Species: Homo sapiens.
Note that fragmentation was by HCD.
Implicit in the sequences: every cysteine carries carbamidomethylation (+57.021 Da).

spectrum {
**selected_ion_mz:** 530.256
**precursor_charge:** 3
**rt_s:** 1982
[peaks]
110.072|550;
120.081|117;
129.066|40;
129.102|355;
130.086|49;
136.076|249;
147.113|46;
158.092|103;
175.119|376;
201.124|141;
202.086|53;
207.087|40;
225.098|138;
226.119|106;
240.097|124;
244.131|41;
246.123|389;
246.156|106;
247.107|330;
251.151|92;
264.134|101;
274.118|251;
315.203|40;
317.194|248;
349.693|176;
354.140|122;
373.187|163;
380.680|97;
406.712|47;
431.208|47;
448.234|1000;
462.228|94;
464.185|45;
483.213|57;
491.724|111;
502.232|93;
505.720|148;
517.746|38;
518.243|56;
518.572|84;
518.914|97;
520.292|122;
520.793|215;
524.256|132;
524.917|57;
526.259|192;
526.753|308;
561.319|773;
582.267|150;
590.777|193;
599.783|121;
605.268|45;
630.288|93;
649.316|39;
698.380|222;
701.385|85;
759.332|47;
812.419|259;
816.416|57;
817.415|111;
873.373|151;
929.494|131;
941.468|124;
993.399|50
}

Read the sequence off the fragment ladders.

At charge 3+, a precursor m/z of 530.256 gives a neutral mass of 1587.746 Da.

The y-ion series, read from the C-terminus, with a start of 19.018 (water plus a proton):
y1 175.119: +156.101 = R
y2 246.156: +71.037 = A
y3 317.194: +71.038 = A
y4 448.234: +131.040 = M
y5 561.319: +113.085 = L/I
y6 698.380: +137.061 = H
y7 812.419: +114.039 = N
y8 941.468: +129.049 = E
Subtracting the last y ion from MH+: 647.29 = a gap, left open

Result: [gap 647.29]ENHLMAAR, incomplete where a mass is shown. Any L could be I.

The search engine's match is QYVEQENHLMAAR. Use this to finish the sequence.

647.29: QYVEQ, 647.291 by calculation
The whole peptide comes to 1587.746 Da, against 1587.746 measured.

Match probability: 99%
Explained peaks: 110.072 -> imm H, 136.076 -> imm Y, 158.092 -> y(1)-NH3, 175.119 -> y(1), 246.156 -> y(2), 251.151 -> int HL, 264.134 -> a(2), 274.118 -> b(2)-H2O, 317.194 -> y(3), 349.693 -> y(6)^2, 373.187 -> b(3)-H2O, 406.712 -> y(7)^2, 431.208 -> y(4)-NH3, 448.234 -> y(4), 462.228 -> y(8)-H2O^2, 502.232 -> b(4)-H2O, 505.720 -> b(8)-H2O^2, 524.256 -> parent-H2O^3, 526.259 -> y(9)-H2O^2, 526.753 -> y(9)-NH3^2, 561.319 -> y(5), 590.777 -> y(10)-H2O^2, 599.783 -> y(10)^2, 630.288 -> b(5)-H2O, 649.316 -> y(11)^2, 698.380 -> y(6), 759.332 -> b(6)-H2O, 812.419 -> y(7), 873.373 -> b(7)-H2O, 941.468 -> y(8)